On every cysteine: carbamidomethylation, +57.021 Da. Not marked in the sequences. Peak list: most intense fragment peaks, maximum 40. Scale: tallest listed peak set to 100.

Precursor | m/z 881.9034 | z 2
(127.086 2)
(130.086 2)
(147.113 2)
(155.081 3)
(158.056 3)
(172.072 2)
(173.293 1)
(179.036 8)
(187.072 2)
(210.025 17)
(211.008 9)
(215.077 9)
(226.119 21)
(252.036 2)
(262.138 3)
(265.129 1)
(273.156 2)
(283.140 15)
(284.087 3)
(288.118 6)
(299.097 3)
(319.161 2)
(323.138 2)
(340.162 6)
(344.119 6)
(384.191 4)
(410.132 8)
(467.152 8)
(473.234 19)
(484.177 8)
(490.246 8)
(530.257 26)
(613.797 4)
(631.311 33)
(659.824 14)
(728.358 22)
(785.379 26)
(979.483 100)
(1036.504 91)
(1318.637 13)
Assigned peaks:
m/z 147.113: y1 +K
m/z 262.138: y2 +D
m/z 319.161: y3 +G
m/z 473.234: y5 +PG
m/z 530.257: y6 +G
m/z 728.358: y8 +PT
m/z 785.379: y9 +G
m/z 979.483: y11 +PP
m/z 490.246: y11 2+
m/z 1036.504: y12 +G
m/z 1318.637: y15 +GPQ
m/z 659.824: y15 2+
m/z 158.056: b1 +[Carbamyl]-N
m/z 215.077: b2 +G
m/z 344.119: b3 +E
m/z 130.086: y1-NH3
m/z 384.191: y9-H2O 2+
m/z 484.177: b5-H2O
m/z 127.086: int(GP-CO)
m/z 155.081: int(GP)
m/z 187.072: int(GE)
m/z 226.119: int(PQ)
m/z 283.140: int(GPQ)
m/z 288.118: int(GET)
m/z 340.162: int(GPQG)
Rank 1: [Carbamyl]-NGETGPQGPPGPTGPGGDK (0.90)
Modified residues: carbamylation on the N-terminus | Chemical formula: C72H111N23O29 | Mass error: +0.3 ppm | Intensity explained: 80% | Backbone bonds with an ion: 13 of 18 | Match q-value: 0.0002 | Source protein: Collagen alpha-1(III) chain (COL3A1, P02461) | Taxon: Homo sapiens | Stretches of unproven order: G5-Q7, P12-T13, P15-G16

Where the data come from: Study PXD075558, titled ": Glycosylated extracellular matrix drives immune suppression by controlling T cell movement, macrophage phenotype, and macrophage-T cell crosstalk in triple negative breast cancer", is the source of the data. The sample was taken from Homo sapiens. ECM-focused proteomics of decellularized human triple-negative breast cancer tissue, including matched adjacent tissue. Proteins were proteolysed with trypsin. Data acquired on Q Exactive.